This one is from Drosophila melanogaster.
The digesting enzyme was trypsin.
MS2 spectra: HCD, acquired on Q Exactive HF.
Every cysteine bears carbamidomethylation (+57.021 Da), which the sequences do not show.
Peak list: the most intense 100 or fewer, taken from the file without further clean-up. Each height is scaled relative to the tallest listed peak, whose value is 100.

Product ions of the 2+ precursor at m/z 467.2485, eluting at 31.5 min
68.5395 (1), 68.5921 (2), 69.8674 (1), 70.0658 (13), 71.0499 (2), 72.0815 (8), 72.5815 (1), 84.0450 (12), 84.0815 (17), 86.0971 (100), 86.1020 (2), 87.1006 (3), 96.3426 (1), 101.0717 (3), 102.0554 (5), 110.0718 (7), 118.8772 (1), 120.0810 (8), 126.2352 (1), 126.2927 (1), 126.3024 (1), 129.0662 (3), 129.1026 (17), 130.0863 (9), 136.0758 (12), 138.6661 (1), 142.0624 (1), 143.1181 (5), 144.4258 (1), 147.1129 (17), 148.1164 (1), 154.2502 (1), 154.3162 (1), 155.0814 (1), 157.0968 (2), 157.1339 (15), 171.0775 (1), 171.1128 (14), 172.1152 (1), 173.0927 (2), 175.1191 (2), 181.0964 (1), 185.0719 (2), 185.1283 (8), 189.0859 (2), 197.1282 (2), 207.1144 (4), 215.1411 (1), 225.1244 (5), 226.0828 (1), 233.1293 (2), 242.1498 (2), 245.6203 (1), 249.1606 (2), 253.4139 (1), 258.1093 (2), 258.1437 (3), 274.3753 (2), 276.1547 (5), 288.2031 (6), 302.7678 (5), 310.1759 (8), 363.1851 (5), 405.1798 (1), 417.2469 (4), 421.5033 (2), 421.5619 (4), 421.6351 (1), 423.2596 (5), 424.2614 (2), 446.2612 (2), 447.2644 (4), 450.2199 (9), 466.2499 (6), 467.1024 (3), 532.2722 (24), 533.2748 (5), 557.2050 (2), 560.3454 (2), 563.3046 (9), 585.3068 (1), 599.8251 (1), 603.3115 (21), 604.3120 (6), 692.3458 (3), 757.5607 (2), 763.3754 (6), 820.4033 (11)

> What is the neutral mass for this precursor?
First m/z − 1.00728, then × 2: 932.482 Da.

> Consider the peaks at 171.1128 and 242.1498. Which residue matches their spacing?
Peak-to-peak difference 71.0370; matches alanine (A), residue mass 71.0371.

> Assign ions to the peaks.
147.1129: y1 +K
276.1547: y2 +E
363.1851: y3 +S
450.2199: y4 +S
563.3046: y5 +I
692.3458: y6 +E
763.3754: y7 +A
820.4033: y8 +G
171.1128: b2 +LG
242.1498: b3 +A
129.1026: y1-H2O
130.0863: y1-NH3
258.1437: y2-H2O
143.1181: a2
101.0717: internal GA-CO
129.0662: internal GA
258.1093: internal GAE
84.0450: imm. E-H2O
84.0815: imm. K-NH3
86.0971: imm. L/I
102.0554: imm. E
87.1006: imm. L/I isotope
148.1164: y1 isotope
172.1152: b2 isotope

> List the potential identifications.
LGAEISSEK
Certainty: very high, 99%

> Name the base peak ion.
m/z 86.0971 = imm. L/I; the immonium ion of leucine or isoleucine.

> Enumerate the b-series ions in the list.
b2 and b3.

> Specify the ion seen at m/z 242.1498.
The signal at m/z 242.1498 is annotated b3: the first 3 residues (LGA), charge 1+.